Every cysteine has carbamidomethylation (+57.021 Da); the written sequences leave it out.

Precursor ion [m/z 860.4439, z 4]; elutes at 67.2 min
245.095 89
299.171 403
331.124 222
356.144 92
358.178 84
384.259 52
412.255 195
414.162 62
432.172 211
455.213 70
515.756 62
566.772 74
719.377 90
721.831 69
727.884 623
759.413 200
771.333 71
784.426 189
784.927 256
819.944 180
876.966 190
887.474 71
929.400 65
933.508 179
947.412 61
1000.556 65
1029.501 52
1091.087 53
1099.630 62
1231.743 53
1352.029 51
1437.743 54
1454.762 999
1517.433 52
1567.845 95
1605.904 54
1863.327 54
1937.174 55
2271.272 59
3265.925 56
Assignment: TNDTPM(+15.99)IGTLAGANSLLNALPEEVIQHTFNLK [90%]
Formula: C150H244N40O50S; Monoisotopic mass: 3437.7501 Da; Precursor error: -1.0 ppm; Explained intensity: 86%; Bond coverage: 12 of 31; From protein: Glycinin G1 (GY1, P04776); Position in protein: 436-467; Observed mass: 3437.746 Da
Fragment assignments: int PM(+15.99) (245.095), int LNA (299.171), b3 (331.124), int PEE (356.144), int PM(+15.99)I (358.178), int LLNA (412.255), b4-18 (414.162), b4 (432.172), int PEEV (455.213), y12-17^2 (719.377), y12^2 (727.884), y6 (759.413), b7-18 (771.333), y13^2 (784.426), y13^2 isotope (784.927), y14^2 (819.944), y15^2 (876.966), y7 (887.474), b9-18 (929.400), y16^2 (933.508), b9 (947.412), y8 (1000.556), y9 (1099.630), y12-17 (1437.743), y12 (1454.762), y13 (1567.845)

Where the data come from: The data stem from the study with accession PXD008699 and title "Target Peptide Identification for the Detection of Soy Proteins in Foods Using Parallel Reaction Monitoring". Organism: Glycine max. Sample details: material: seed (soy ingredient); extract: Tris-HCl urea DTT PVPP buffer, tryptic digest. The digestion used trypsin. The measurements used Q Exactive as the mass spectrometer and HCD for fragmentation.